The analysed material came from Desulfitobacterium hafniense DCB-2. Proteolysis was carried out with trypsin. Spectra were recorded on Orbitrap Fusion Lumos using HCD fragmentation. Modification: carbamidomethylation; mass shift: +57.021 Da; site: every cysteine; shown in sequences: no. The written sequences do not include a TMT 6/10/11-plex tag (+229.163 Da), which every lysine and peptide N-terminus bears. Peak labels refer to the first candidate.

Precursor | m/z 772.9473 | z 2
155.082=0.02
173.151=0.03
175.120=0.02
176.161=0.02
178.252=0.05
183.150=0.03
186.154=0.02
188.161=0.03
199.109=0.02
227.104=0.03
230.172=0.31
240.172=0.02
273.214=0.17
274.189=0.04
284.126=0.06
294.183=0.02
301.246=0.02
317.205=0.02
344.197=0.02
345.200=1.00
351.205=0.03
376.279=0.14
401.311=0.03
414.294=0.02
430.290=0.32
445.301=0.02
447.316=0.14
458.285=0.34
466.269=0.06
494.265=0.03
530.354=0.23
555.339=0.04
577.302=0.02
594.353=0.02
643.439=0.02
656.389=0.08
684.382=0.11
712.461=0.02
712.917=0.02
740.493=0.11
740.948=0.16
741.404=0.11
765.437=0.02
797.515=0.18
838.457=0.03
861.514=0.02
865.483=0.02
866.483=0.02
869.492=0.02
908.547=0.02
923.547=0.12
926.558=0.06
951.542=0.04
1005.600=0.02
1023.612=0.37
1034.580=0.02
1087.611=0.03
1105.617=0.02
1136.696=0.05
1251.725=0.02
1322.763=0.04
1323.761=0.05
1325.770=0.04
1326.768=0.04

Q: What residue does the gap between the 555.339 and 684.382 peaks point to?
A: Gap 129.043: glutamate (E), residue mass 129.043.

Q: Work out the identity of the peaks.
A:
376.279,y1
447.316,y2
594.353,y3
861.514,y6
1087.611,y8
345.200,b1
458.285,b2
555.339,b3
684.382,b4
741.404,b5
838.457,b6
951.542,b7
530.354,y3-CH4SO
643.439,y4-CH4SO
740.493,y5-CH4SO
797.515,y6-CH4SO
926.558,y7-CH4SO
1023.612,y8-CH4SO
1136.696,y9-CH4SO
1034.580,b8-CH4SO
1105.617,b9-CH4SO
317.205,a1
430.290,a2
656.389,a4
923.547,a7
740.948,prec-CH4SO++
155.082,int. GP
199.109,int. PE-CO
227.104,int. PE
284.126,int. PEG
494.265,int. PEGPI
230.172,whole tag

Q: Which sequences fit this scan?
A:
1) DIPEGPIM[+15.9949]AK (confidence 99%)

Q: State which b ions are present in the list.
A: b1, b2, b3, b4, b5, b6 and b7.

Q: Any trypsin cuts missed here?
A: Zero missed sites.

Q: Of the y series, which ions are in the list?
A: y1, y2, y3, y6 and y8.

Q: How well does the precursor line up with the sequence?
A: Theory gives m/z 772.9416; the error is then +7.4 ppm.